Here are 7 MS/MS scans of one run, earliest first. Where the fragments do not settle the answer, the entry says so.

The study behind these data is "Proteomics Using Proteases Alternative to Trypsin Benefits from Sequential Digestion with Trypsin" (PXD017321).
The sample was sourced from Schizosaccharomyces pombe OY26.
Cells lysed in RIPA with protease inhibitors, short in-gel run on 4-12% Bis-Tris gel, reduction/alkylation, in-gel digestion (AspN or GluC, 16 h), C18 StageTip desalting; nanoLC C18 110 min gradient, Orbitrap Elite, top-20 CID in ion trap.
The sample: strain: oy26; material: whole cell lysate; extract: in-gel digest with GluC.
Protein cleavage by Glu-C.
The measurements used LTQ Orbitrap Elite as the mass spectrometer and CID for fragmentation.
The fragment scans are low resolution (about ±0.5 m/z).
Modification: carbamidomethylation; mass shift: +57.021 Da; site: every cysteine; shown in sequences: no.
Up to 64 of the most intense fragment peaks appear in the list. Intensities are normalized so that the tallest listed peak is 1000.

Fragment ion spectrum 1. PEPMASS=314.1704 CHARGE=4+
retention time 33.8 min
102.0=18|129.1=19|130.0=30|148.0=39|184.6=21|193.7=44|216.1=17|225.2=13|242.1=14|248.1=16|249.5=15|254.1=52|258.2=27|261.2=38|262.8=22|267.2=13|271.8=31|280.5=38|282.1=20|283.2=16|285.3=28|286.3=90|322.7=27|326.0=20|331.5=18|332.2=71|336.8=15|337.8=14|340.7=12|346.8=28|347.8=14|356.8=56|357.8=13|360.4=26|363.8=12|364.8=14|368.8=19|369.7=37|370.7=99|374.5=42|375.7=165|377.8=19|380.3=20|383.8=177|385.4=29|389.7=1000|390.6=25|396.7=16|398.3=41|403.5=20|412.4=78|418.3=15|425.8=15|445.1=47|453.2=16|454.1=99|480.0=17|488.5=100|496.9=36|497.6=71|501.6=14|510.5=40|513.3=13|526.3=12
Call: SGRIQAKN[+0.9840]HLE
Confidence: 95%
Peak identities:
102.0=18 unknown|129.1=19 unknown|130.0=30 unknown|148.0=39 y1|184.6=21 unknown|193.7=44 unknown|216.1=17 unknown|225.2=13 unknown|242.1=14 unknown|248.1=16 unknown|249.5=15 unknown|254.1=52 unknown|258.2=27 unknown|261.2=38 y2|262.8=22 unknown|267.2=13 unknown|271.8=31 b5++|280.5=38 unknown|282.1=20 unknown|283.2=16 unknown|285.3=28 unknown|286.3=90 b8+++|322.7=27 unknown|326.0=20 unknown|331.5=18 unknown|332.2=71 unknown|336.8=15 unknown|337.8=14 unknown|340.7=12 unknown|346.8=28 unknown|347.8=14 unknown|356.8=56 y6++|357.8=13 unknown|360.4=26 unknown|363.8=12 unknown|364.8=14 unknown|368.8=19 unknown|369.7=37 unknown|370.7=99 y9+++|374.5=42 unknown|375.7=165 unknown|377.8=19 unknown|380.3=20 unknown|383.8=177 y10-H2O+++|385.4=29 unknown|389.7=1000 y10+++|390.6=25 unknown|396.7=16 unknown|398.3=41 y3|403.5=20 unknown|412.4=78 unknown|418.3=15 unknown|425.8=15 unknown|445.1=47 unknown|453.2=16 unknown|454.1=99 unknown|480.0=17 unknown|488.5=100 b9-H2O++|496.9=36 unknown|497.6=71 unknown|501.6=14 unknown|510.5=40 unknown|513.3=13 unknown|526.3=12 unknown

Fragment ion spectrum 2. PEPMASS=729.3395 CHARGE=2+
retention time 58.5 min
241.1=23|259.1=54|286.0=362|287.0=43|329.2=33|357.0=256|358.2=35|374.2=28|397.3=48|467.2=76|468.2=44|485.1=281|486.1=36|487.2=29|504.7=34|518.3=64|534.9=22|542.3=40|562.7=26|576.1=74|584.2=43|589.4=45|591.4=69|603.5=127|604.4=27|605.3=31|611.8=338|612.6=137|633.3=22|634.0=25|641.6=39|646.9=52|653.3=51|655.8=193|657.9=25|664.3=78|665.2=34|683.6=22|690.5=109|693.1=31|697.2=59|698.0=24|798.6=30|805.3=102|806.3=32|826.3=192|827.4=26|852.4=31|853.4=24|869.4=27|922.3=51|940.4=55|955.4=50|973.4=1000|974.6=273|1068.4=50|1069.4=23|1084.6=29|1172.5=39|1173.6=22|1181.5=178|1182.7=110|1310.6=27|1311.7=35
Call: [+26.0157]-SGDAQPADTAKIEE
Confidence: 85%
Peak identities:
241.1=23 unknown|259.1=54 y2-H2O|286.0=362 b3|287.0=43 unknown|329.2=33 unknown|357.0=256 b4|358.2=35 unknown|374.2=28 unknown|397.3=48 unknown|467.2=76 b5-H2O|468.2=44 unknown|485.1=281 b5|486.1=36 b5 13C|487.2=29 unknown|504.7=34 unknown|518.3=64 y4|534.9=22 unknown|542.3=40 unknown|562.7=26 unknown|576.1=74 unknown|584.2=43 unknown|589.4=45 unknown|591.4=69 unknown|603.5=127 unknown|604.4=27 unknown|605.3=31 unknown|611.8=338 unknown|612.6=137 unknown|633.3=22 unknown|634.0=25 unknown|641.6=39 unknown|646.9=52 unknown|653.3=51 b7|655.8=193 b13++|657.9=25 unknown|664.3=78 unknown|665.2=34 unknown|683.6=22 unknown|690.5=109 y6|693.1=31 unknown|697.2=59 unknown|698.0=24 unknown|798.6=30 unknown|805.3=102 y7|806.3=32 y7 13C|826.3=192 unknown|827.4=26 unknown|852.4=31 unknown|853.4=24 unknown|869.4=27 b9|922.3=51 b10-H2O|940.4=55 b10|955.4=50 y9-H2O|973.4=1000 y9|974.6=273 y9 13C|1068.4=50 b11|1069.4=23 b11 13C|1084.6=29 unknown|1172.5=39 y11|1173.6=22 y11 13C|1181.5=178 b12|1182.7=110 b12 13C|1310.6=27 b13|1311.7=35 unknown

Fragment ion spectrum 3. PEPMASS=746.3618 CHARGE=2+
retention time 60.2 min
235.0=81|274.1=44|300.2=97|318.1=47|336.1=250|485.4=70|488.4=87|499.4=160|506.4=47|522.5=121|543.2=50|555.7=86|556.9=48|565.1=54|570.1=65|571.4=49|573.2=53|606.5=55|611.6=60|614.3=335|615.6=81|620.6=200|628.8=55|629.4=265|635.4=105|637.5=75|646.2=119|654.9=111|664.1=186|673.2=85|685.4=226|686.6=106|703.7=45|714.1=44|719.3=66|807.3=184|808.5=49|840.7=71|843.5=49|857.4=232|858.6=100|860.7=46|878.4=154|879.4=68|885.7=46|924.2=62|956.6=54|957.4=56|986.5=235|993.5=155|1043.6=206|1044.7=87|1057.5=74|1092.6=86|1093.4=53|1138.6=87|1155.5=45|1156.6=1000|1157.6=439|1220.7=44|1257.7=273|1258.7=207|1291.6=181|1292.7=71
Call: TVAKVN[+0.9840]AGDEGITSE
Confidence: 99%
Peak identities:
235.0=81 y2|274.1=44 unknown|300.2=97 unknown|318.1=47 y3-H2O|336.1=250 y3|485.4=70 unknown|488.4=87 unknown|499.4=160 b5|506.4=47 y5|522.5=121 b11++|543.2=50 unknown|555.7=86 unknown|556.9=48 unknown|565.1=54 unknown|570.1=65 unknown|571.4=49 unknown|573.2=53 unknown|606.5=55 unknown|611.6=60 unknown|614.3=335 b6|615.6=81 unknown|620.6=200 unknown|628.8=55 unknown|629.4=265 b13++|635.4=105 y6|637.5=75 unknown|646.2=119 unknown|654.9=111 unknown|664.1=186 unknown|673.2=85 unknown|685.4=226 b7|686.6=106 b7 13C|703.7=45 unknown|714.1=44 unknown|719.3=66 unknown|807.3=184 y8|808.5=49 y8 13C|840.7=71 unknown|843.5=49 unknown|857.4=232 b9|858.6=100 b9 13C|860.7=46 unknown|878.4=154 y9|879.4=68 y9 13C|885.7=46 unknown|924.2=62 unknown|956.6=54 unknown|957.4=56 unknown|986.5=235 b10|993.5=155 y10|1043.6=206 b11|1044.7=87 b11 13C|1057.5=74 unknown|1092.6=86 y11|1093.4=53 y11 13C|1138.6=87 b12-H2O|1155.5=45 unknown|1156.6=1000 b12|1157.6=439 b12 13C|1220.7=44 y12|1257.7=273 b13|1258.7=207 b13 13C|1291.6=181 y13|1292.7=71 y13 13C

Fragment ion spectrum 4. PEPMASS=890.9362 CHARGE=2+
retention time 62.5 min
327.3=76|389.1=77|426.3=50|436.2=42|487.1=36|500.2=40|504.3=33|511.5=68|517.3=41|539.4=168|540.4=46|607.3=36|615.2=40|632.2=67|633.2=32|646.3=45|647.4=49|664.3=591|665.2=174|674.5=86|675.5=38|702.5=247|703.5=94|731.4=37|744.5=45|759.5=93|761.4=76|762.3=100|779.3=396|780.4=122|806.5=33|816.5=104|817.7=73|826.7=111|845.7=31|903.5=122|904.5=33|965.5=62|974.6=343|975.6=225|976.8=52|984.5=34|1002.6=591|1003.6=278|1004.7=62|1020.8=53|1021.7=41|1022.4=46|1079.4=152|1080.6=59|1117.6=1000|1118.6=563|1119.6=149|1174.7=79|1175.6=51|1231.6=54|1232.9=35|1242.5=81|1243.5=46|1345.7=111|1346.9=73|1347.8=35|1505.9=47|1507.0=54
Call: GLRVIYGGSVN[+0.9840]GGNCKE
Confidence: 99%
Peak identities:
327.3=76 b3|389.1=77 unknown|426.3=50 b4|436.2=42 y3|487.1=36 unknown|500.2=40 unknown|504.3=33 unknown|511.5=68 unknown|517.3=41 unknown|539.4=168 b5|540.4=46 unknown|607.3=36 y5|615.2=40 unknown|632.2=67 unknown|633.2=32 unknown|646.3=45 y6-H2O|647.4=49 unknown|664.3=591 y6|665.2=174 y6 13C|674.5=86 a6|675.5=38 unknown|702.5=247 b6|703.5=94 b6 13C|731.4=37 a7|744.5=45 unknown|759.5=93 b7|761.4=76 unknown|762.3=100 y7-NH3|779.3=396 y7|780.4=122 y7 13C|806.5=33 unknown|816.5=104 b8|817.7=73 unknown|826.7=111 unknown|845.7=31 unknown|903.5=122 b9|904.5=33 b9 13C|965.5=62 y9|974.6=343 a10|975.6=225 unknown|976.8=52 unknown|984.5=34 b10-H2O|1002.6=591 b10|1003.6=278 b10 13C|1004.7=62 unknown|1020.8=53 unknown|1021.7=41 unknown|1022.4=46 y10|1079.4=152 y11|1080.6=59 unknown|1117.6=1000 b11|1118.6=563 b11 13C|1119.6=149 unknown|1174.7=79 b12|1175.6=51 b12 13C|1231.6=54 b13|1232.9=35 unknown|1242.5=81 y12|1243.5=46 y12 13C|1345.7=111 b14|1346.9=73 unknown|1347.8=35 unknown|1505.9=47 unknown|1507.0=54 unknown

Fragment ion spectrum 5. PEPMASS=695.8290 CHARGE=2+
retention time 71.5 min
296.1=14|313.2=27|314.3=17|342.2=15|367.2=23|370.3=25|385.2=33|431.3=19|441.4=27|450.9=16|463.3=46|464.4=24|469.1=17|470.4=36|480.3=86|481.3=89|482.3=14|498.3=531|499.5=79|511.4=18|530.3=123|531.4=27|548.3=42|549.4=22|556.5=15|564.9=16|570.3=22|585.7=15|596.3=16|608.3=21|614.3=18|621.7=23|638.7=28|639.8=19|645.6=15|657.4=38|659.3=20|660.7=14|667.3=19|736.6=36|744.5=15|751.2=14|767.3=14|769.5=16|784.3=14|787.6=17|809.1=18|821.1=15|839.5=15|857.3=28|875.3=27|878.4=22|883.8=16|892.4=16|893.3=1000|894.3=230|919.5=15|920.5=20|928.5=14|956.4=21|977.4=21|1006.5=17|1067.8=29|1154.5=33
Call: GKQAIPEDDLSSM
Confidence: 99%
Peak identities:
296.1=14 unknown|313.2=27 unknown|314.3=17 unknown|342.2=15 unknown|367.2=23 b4-H2O|370.3=25 unknown|385.2=33 b4|431.3=19 unknown|441.4=27 unknown|450.9=16 unknown|463.3=46 unknown|464.4=24 unknown|469.1=17 unknown|470.4=36 a5|480.3=86 b5-H2O|481.3=89 b5-NH3|482.3=14 b5-NH3 13C|498.3=531 b5|499.5=79 b5 13C|511.4=18 unknown|530.3=123 y10-H2O++|531.4=27 unknown|548.3=42 unknown|549.4=22 unknown|556.5=15 unknown|564.9=16 unknown|570.3=22 unknown|585.7=15 unknown|596.3=16 unknown|608.3=21 unknown|614.3=18 unknown|621.7=23 unknown|638.7=28 unknown|639.8=19 unknown|645.6=15 unknown|657.4=38 unknown|659.3=20 unknown|660.7=14 unknown|667.3=19 unknown|736.6=36 unknown|744.5=15 unknown|751.2=14 unknown|767.3=14 unknown|769.5=16 unknown|784.3=14 unknown|787.6=17 unknown|809.1=18 unknown|821.1=15 unknown|839.5=15 unknown|857.3=28 unknown|875.3=27 y8-H2O|878.4=22 unknown|883.8=16 unknown|892.4=16 unknown|893.3=1000 y8|894.3=230 y8 13C|919.5=15 unknown|920.5=20 unknown|928.5=14 unknown|956.4=21 unknown|977.4=21 unknown|1006.5=17 unknown|1067.8=29 unknown|1154.5=33 b11

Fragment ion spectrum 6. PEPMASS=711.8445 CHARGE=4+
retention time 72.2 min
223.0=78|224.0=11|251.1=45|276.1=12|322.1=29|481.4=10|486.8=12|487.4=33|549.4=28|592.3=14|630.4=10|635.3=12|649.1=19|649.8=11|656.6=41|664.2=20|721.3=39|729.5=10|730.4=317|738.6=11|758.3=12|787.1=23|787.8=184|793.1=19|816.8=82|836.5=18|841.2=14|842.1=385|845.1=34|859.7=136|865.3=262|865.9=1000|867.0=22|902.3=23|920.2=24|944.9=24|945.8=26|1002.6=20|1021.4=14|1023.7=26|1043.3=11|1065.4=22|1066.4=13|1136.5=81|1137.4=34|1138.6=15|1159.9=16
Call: SYAYSLRNSLDDPN[+0.9840]LKDKVDASDKE
Confidence: 75%
Close rivals: SYAYSLRN[+0.9840]SLDDPNLKDKVDASDKE - 15%
Peak identities (top candidate):
223.0=78 a2|224.0=11 unknown|251.1=45 b2|276.1=12 unknown|322.1=29 b3|481.4=10 unknown|486.8=12 unknown|487.4=33 y13+++|549.4=28 y5|592.3=14 unknown|630.4=10 unknown|635.3=12 unknown|649.1=19 unknown|649.8=11 unknown|656.6=41 unknown|664.2=20 unknown|721.3=39 y13-H2O++|729.5=10 unknown|730.4=317 y13++|738.6=11 unknown|758.3=12 unknown|787.1=23 unknown|787.8=184 y14++ or y21+++|793.1=19 unknown|816.8=82 unknown|836.5=18 unknown|841.2=14 unknown|842.1=385 y22+++|845.1=34 unknown|859.7=136 y23-H2O+++|865.3=262 unknown|865.9=1000 y23+++|867.0=22 unknown|902.3=23 y16++|920.2=24 unknown|944.9=24 unknown|945.8=26 y17++|1002.6=20 unknown|1021.4=14 unknown|1023.7=26 unknown|1043.3=11 unknown|1065.4=22 unknown|1066.4=13 unknown|1136.5=81 unknown|1137.4=34 unknown|1138.6=15 unknown|1159.9=16 unknown

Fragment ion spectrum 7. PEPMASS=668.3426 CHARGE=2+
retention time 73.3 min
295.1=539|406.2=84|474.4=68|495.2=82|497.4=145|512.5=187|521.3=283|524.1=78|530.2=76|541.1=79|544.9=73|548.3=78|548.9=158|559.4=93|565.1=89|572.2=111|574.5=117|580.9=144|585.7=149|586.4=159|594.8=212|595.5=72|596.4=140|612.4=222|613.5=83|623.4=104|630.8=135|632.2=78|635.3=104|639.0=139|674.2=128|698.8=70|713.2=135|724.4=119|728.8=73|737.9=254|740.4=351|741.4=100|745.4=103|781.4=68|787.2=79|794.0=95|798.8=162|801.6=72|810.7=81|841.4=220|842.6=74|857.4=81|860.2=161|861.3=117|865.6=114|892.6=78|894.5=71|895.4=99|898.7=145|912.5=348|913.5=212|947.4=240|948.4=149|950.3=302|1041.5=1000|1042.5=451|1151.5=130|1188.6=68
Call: LAAKLDQTAEFE
Confidence: 99%
Peak identities:
295.1=539 y2|406.2=84 unknown|474.4=68 unknown|495.2=82 y4|497.4=145 b5|512.5=187 unknown|521.3=283 b10++|524.1=78 unknown|530.2=76 unknown|541.1=79 unknown|544.9=73 unknown|548.3=78 unknown|548.9=158 unknown|559.4=93 unknown|565.1=89 unknown|572.2=111 unknown|574.5=117 unknown|580.9=144 unknown|585.7=149 unknown|586.4=159 unknown|594.8=212 unknown|595.5=72 unknown|596.4=140 y5|612.4=222 b6|613.5=83 b6 13C|623.4=104 unknown|630.8=135 unknown|632.2=78 unknown|635.3=104 unknown|639.0=139 unknown|674.2=128 unknown|698.8=70 unknown|713.2=135 unknown|724.4=119 y6|728.8=73 unknown|737.9=254 unknown|740.4=351 b7|741.4=100 b7 13C|745.4=103 unknown|781.4=68 unknown|787.2=79 unknown|794.0=95 unknown|798.8=162 unknown|801.6=72 unknown|810.7=81 unknown|841.4=220 b8|842.6=74 b8 13C|857.4=81 unknown|860.2=161 unknown|861.3=117 unknown|865.6=114 unknown|892.6=78 unknown|894.5=71 b9-H2O|895.4=99 b9-NH3|898.7=145 unknown|912.5=348 b9|913.5=212 b9 13C|947.4=240 unknown|948.4=149 unknown|950.3=302 unknown|1041.5=1000 b10|1042.5=451 b10 13C|1151.5=130 y10|1188.6=68 b11